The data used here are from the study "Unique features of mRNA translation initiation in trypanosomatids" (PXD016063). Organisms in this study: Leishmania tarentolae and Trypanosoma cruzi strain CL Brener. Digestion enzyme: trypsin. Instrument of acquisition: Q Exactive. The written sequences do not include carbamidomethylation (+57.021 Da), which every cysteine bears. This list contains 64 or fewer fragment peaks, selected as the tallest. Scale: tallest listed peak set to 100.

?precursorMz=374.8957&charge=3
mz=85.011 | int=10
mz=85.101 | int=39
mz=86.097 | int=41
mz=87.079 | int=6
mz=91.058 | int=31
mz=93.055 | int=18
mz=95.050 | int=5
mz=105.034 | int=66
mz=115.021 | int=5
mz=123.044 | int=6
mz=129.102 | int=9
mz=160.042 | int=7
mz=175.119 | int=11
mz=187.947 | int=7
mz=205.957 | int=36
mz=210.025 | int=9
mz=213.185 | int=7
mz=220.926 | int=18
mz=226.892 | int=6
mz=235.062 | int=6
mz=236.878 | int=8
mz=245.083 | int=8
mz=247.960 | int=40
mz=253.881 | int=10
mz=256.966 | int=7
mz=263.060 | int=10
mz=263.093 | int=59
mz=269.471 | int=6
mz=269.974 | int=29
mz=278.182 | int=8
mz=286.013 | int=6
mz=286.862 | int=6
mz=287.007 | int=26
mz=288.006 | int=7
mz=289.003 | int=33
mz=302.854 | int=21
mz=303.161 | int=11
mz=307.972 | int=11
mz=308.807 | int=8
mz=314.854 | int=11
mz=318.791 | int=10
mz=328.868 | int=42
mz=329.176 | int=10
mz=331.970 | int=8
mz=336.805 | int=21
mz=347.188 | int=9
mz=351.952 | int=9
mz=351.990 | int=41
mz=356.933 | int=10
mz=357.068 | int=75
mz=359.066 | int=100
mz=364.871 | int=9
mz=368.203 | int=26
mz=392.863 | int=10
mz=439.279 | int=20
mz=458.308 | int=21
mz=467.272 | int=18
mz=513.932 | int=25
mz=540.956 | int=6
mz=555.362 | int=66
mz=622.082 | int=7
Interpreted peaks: y5+ = 555.362; immonium L/I = 86.097; b3+ = 368.203; y4+ = 458.308; a4+ = 439.279; b4+ = 467.272; y1+ = 175.119; y5++ = 278.182
Plausible peptides:
1) RPNVTPGLIR 98%
PTMs: none
Chemical formula: C49H87N17O13
Bonds covered: 5 of 9
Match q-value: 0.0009
Neutral mass: 1121.665 Da
Order not shown by the fragments: R1-N3, G7-I9